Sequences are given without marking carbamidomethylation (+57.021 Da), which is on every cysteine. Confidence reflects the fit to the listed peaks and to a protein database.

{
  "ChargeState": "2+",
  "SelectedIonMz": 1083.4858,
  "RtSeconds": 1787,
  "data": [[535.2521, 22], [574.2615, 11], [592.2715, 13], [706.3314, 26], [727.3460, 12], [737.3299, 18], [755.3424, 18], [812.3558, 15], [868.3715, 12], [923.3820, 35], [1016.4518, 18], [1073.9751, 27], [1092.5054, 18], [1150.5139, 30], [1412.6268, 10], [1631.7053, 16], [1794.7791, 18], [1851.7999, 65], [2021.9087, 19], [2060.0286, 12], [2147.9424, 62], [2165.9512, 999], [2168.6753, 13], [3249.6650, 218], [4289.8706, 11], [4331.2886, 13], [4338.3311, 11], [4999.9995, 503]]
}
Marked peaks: 706.3314 y6 | 923.3820 y8 | 1150.5139 y11 | 1631.7053 y16 | 1794.7791 y17 | 1851.7999 y18 | 2021.9087 y20 | 535.2521 b6 | 592.2715 b7 | 755.3424 b8 | 812.3558 b9 | 1016.4518 b11 | 574.2615 b7-H2O | 737.3299 b8-H2O | 727.3460 a8 | 2165.9512 p
Ranked matches:
1. SGGLGYGYGGFGGLGCGCNSIR (confidence 0.90)
Mods: only the fixed ones
Monoisotopic mass: 2164.9419 Da
Precursor mass error: +7.0 ppm
Cleavages seen: 10 of 21
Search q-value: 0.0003
Source protein: Keratin-associated protein 16-3 (Krtap16-3, Q8C1I6)
Location: 8-29
Organism: Mus musculus
Order not fixed by the main ion series: S1-G2, G3-L4, G10-F11, G12-L14, G15-C16, G17-R22

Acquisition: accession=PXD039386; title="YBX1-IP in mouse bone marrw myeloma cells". The sample is from Mus musculus. Conditions of this sample: material: bone marrow myeloma cells; treatment: immunoprecipitation with anti-YBX1 antibody; extract: YBX1 immunoprecipitate, in-gel trypsin digest. enzyme=trypsin. Instrument and fragmentation method: Q Exactive HF, CID.